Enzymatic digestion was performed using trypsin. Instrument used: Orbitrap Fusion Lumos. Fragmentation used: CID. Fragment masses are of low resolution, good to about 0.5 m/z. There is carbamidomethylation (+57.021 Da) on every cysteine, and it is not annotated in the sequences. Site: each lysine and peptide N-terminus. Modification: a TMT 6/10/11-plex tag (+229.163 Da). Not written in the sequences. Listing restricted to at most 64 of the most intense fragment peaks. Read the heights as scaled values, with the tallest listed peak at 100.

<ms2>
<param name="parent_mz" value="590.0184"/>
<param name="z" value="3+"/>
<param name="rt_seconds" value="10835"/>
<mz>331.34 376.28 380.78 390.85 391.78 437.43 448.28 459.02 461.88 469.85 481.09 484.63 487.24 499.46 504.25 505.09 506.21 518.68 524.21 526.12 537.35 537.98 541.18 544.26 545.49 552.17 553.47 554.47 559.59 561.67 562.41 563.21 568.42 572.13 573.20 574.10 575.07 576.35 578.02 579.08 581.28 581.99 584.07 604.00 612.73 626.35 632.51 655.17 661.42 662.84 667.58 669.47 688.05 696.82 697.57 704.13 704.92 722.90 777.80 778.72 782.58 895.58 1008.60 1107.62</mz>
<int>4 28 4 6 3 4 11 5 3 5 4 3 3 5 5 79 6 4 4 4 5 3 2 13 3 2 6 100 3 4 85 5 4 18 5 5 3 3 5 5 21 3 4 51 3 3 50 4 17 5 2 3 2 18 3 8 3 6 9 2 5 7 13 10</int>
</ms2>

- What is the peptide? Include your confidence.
  QYNFILVVGEK
ID confidence: very strong, 99%

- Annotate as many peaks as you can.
  376.28 is y1; 380.78 is y5(2+); 437.43 is y6(2+); 448.28 is b5(2+); 504.25 is b2-17; 505.09 is b6(2+); 544.26 is y3-18; 554.47 is b7(2+); 562.41 is y3; 563.21 is y3+i; 604.00 is b8(2+); 632.51 is b9(2+); 661.42 is y4; 696.82 is b10(2+) or y10-18(2+); 895.58 is b5; 1008.60 is b6; 1107.62 is b7

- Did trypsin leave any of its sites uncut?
  No.

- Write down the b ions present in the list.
  b5, b6, b7, b8 and b9.

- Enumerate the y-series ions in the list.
  y1, y3, y4, y5 and y6.